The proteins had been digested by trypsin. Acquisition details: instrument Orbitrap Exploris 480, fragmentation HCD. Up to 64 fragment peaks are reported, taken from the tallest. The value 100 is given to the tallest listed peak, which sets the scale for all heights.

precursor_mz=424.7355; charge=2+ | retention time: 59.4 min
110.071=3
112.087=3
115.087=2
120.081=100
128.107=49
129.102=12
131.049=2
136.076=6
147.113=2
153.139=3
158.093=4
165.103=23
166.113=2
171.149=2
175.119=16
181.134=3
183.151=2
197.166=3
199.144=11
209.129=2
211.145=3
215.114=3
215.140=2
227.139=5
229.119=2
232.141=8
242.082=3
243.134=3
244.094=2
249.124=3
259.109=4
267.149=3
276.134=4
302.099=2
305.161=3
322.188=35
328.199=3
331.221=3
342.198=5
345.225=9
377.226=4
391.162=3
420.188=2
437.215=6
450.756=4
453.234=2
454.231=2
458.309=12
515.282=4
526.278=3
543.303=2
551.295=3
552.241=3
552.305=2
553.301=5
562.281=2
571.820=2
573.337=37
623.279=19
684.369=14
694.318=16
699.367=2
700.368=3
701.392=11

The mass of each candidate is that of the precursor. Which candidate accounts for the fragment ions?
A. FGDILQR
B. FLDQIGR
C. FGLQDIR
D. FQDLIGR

Which one? D, FQDLIGR.

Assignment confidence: 99%
Explained peaks:
m/z 120.081: Imm-F
m/z 573.337: y5
m/z 175.119: y1
m/z 684.369: y6-17
m/z 458.309: y4
m/z 701.392: y6
m/z 345.225: y3
m/z 232.141: y2
m/z 342.198: y6-18^2
m/z 259.109: b2-17
m/z 158.093: y1-17
m/z 276.134: b2
m/z 215.114: y2-17
m/z 328.199: y3-17
m/z 391.162: b3
m/z 112.087: Imm-R-17
m/z 229.119: int(DL)
m/z 244.094: int(QD)